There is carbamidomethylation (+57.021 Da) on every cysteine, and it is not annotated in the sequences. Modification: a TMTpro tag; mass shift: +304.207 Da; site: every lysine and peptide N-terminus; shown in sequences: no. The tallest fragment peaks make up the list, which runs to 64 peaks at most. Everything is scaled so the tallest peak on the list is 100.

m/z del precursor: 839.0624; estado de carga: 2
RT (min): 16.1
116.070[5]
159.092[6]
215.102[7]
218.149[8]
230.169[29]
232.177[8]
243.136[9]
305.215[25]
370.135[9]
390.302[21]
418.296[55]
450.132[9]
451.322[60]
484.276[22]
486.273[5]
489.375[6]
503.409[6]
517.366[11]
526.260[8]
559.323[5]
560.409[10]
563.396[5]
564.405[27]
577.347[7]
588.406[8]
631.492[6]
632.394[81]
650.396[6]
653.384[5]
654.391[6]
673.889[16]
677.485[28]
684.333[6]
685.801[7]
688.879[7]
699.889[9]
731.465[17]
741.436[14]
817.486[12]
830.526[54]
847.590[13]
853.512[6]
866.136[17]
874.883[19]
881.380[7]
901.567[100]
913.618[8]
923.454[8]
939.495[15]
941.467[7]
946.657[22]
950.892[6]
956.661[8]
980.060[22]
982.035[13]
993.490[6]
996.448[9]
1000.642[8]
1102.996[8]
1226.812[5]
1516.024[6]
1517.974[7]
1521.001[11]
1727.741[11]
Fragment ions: 451.322 = y1 +K; 564.405 = y2 +L; 677.485 = y3 +I; 847.590 = y5 +AV; 946.657 = y6 +V; 418.296 = b1 +L; 517.366 = b2 +V; 632.394 = b3 +D; 731.465 = b4 +V; 830.526 = b5 +V; 901.567 = b6 +A; 1000.642 = b7 +V; 1226.812 = b9 +IL; 390.302 = a1; 489.375 = a2; 215.102 = int. VD; 305.215 = whole tag
Match: LVDVVAVILK (very strong)
Chemical formula: C67[13C]14H143N13[15N]4O19
Calculated mass: 1676.1097 Da
Precursor mass error: +0.3 ppm
Backbone bonds with an ion: 9 of 9
Source protein: Tubulin-specific chaperone D (TBCD, Q9BTW9)
Position in protein: 437-446
Observed mass: 1676.110 Da
Order taken from the database: none

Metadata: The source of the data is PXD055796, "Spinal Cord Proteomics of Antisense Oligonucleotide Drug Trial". Sample from Homo sapiens. Experimental condition: run type: fraction series; material: spinal cord tissue; extract: high-pH reversed-phase peptide fraction; fraction: 49. Enzyme: trypsin. The mass spectrometer used was Orbitrap Astral, with HCD as the fragmentation method.